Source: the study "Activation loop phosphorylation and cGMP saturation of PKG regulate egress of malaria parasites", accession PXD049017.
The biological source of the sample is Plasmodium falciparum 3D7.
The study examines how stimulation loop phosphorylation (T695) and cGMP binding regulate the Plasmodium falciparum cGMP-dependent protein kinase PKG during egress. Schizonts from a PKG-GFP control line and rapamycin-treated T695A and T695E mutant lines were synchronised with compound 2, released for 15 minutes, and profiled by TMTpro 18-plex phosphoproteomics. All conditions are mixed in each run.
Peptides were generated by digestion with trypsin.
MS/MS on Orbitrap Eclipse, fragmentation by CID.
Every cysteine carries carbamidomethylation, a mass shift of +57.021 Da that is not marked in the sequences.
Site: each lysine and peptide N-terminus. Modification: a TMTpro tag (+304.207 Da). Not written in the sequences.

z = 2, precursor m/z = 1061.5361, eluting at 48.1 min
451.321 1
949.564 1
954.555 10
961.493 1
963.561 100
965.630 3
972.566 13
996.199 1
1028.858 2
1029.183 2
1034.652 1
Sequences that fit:
- EVKS[+79.9663]ENES[+79.9663]K, probability 90%
Monoisotopic mass: 2121.0578 Da
Matched intensity: 4%
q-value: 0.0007
Taxon: Plasmodium falciparum
Measured neutral mass: 2121.058 Da
Residues whose order the peaks leave open: E1-K3, S4-S8
Assignments: 965.630 [b3], 1034.652 [b4-H3PO4], 451.321 [y1]